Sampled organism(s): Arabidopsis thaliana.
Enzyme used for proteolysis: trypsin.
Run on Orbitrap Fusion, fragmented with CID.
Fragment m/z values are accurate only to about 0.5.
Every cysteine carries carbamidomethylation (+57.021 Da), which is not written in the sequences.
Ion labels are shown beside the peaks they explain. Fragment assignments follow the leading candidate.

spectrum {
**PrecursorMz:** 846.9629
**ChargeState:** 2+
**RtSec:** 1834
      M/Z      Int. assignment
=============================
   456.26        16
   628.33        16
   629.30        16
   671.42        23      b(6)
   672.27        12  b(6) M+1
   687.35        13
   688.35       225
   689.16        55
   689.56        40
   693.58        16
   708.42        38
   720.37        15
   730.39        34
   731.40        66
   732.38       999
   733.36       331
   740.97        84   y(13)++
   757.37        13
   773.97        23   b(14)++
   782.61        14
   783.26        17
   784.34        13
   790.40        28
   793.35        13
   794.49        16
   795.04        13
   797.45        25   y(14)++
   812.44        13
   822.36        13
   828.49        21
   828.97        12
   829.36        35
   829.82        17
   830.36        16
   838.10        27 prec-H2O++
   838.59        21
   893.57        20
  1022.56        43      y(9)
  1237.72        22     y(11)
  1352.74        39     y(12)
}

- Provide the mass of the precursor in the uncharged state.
  1691.911 Da, where the mass equals 2 times (m/z − 1.00728).

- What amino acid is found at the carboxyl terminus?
  K = lysine.

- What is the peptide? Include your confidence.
  VIKDSKEAEQFTVAK
Certainty: very high, 99%

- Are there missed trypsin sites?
  The missed-cleavage count is 2, with no cut after K3 and K6.

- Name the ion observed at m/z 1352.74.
  The peak at m/z 1352.74 is the ion y(12), which here means the last 12 residues (DSKEAEQFTVAK), charge 1+.